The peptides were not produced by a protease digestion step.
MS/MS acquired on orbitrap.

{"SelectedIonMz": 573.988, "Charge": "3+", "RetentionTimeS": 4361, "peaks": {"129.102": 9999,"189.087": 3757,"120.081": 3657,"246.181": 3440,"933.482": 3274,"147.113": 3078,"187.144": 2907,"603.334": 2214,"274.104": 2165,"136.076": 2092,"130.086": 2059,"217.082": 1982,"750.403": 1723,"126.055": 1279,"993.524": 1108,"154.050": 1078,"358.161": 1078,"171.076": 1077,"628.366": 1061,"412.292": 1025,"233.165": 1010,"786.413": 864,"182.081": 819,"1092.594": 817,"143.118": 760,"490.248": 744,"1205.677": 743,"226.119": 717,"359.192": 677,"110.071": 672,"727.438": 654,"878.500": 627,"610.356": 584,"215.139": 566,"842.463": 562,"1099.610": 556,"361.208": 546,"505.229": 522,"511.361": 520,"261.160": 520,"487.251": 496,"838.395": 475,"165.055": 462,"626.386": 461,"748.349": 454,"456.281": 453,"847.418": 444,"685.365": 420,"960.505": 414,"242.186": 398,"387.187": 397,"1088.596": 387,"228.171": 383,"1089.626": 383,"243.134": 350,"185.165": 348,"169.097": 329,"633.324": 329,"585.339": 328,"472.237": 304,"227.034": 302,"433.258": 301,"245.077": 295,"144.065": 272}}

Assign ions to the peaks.
147.113 (y1) | 246.181 (y2) | 361.208 (y3) | 490.248 (y4) | 603.334 (y5) | 750.403 (y6) | 878.500 (y7) | 993.524 (y8) | 1092.594 (y9) | 1205.677 (y10) | 217.082 (b2) | 274.104 (b3) | 387.187 (b4) | 628.366 (b6) | 727.438 (b7) | 842.463 (b8) | 129.102 (y1-18) | 130.086 (y1-17) | 228.171 (y2-18) | 472.237 (y4-18) | 610.356 (b6-18) | 1099.610 (b10-18) | 189.087 (a2) | 359.192 (a4) | 215.139 (LE-28 internal) | 233.165 (FL-28 internal) | 242.186 (LK internal) | 243.134 (LE internal) | 245.077 (ED internal) | 261.160 (FL internal) | 358.161 (LED internal) | 412.292 (GLKL internal) | 456.281 (KLVD internal) | 505.229 (FLED internal) | 120.081 (imm(F))

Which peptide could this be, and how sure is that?
1. SEGLKLVDKFLEDVK: firm